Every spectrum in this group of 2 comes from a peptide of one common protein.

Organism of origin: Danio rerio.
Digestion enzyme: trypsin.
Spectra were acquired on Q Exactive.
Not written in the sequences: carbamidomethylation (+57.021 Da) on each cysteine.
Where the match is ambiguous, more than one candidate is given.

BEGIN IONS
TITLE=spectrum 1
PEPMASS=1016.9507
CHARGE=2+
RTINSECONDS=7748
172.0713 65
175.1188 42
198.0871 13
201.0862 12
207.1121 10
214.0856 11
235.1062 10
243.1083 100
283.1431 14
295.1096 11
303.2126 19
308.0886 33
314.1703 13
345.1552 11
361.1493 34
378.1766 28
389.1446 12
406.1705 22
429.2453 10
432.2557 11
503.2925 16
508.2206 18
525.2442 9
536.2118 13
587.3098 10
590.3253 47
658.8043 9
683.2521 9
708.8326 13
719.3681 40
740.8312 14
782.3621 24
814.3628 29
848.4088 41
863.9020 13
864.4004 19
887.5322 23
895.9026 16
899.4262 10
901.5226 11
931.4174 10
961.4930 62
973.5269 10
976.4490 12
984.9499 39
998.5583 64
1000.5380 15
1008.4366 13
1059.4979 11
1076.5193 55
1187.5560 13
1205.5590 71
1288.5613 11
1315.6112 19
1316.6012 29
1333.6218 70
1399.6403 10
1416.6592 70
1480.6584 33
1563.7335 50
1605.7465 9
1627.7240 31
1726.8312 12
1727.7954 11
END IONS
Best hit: GNAYFM(ox)QEDLEESAERK
Match confidence: high, 99%
Could also be: none in contention
Fragment annotation:
303.21 y2
432.26 y3
503.29 y4
590.33 y5
719.37 y6
848.41 y7
961.49 y8
1076.52 y9
1205.56 y10
1333.62 y11
1480.66 y12
740.83 y12 2+
1627.72 y13
814.36 y13 2+
895.90 y14 2+
931.42 y15 2+
172.07 b2
243.11 b3
406.17 b4
1059.50 y9-NH3
1187.56 y10-H2O
1315.61 y11-H2O
1316.60 y11-NH3
658.80 y11-NH3 2+
1416.66 y12-CH4SO
708.83 y12-CH4SO 2+
1563.73 y13-CH4SO
782.36 y13-CH4SO 2+
863.90 y14-CH4SO 2+
389.14 b4-NH3
536.21 b5-NH3
683.25 b6-NH3
378.18 a4
984.95 parent-CH4SO 2+
1008.44 parent-NH3 2+
201.09 internal AE
207.11 internal AY-CO
235.11 internal AY
295.11 internal FM(ox)
864.40 y14-CH4SO 2+ isotope

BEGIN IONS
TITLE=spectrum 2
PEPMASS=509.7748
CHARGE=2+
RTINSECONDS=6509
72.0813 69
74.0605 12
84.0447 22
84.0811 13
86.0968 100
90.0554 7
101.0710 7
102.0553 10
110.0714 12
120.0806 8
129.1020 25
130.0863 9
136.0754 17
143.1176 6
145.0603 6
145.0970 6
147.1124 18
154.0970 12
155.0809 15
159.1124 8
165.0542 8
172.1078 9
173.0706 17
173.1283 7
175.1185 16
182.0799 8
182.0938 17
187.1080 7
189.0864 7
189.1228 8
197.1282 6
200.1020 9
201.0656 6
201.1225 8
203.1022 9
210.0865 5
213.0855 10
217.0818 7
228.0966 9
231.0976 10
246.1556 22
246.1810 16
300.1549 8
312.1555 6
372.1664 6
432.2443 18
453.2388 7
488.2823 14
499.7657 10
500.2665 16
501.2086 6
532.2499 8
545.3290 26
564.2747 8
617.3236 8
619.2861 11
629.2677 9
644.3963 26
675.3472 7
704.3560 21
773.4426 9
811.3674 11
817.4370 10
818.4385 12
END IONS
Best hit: GSTEVLGEVK
Match confidence: high, 99%
Could also be: none in contention
Fragment annotation:
147.11 y1
246.18 y2
432.24 y4
545.33 y5
644.40 y6
773.44 y7
145.06 b2
129.10 y1-H2O
130.09 y1-NH3
228.10 b3-H2O
300.15 internal LGE
72.08 imm V
74.06 imm T
84.04 imm E-H2O
84.08 imm K-NH3
86.10 imm L/I
102.06 imm E

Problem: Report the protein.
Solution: Sodium/potassium-transporting ATPase subunit beta (atp1b4, E7F9R1).

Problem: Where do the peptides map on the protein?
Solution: GNAYFMQEDLEESAERK (193-209), GSTEVLGEVK (265-274).

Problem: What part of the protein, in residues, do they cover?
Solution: 27 of 347 amino acid residues (8%).